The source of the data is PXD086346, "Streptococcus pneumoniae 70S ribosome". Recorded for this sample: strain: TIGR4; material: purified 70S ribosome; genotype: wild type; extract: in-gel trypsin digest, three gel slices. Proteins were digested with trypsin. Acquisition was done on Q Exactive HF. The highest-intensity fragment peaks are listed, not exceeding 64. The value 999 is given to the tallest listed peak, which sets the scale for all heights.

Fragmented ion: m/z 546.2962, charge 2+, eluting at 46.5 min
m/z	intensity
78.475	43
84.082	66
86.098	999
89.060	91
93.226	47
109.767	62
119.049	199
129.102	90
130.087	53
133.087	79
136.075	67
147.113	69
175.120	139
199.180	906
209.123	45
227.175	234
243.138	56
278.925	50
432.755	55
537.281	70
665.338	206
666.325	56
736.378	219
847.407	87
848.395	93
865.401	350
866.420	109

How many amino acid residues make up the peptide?
A total of 10 residues.

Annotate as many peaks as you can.
86.10 immonium L/I, 175.12 y1, 199.18 a2, 227.18 b2, 537.28 y4, 665.34 y6, 736.38 y7, 847.41 y8-H2O, 848.40 y8-NH3

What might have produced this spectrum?
LIEAGANTFR 0.99

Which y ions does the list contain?
y1, y4, y6 and y7.

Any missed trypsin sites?
None present.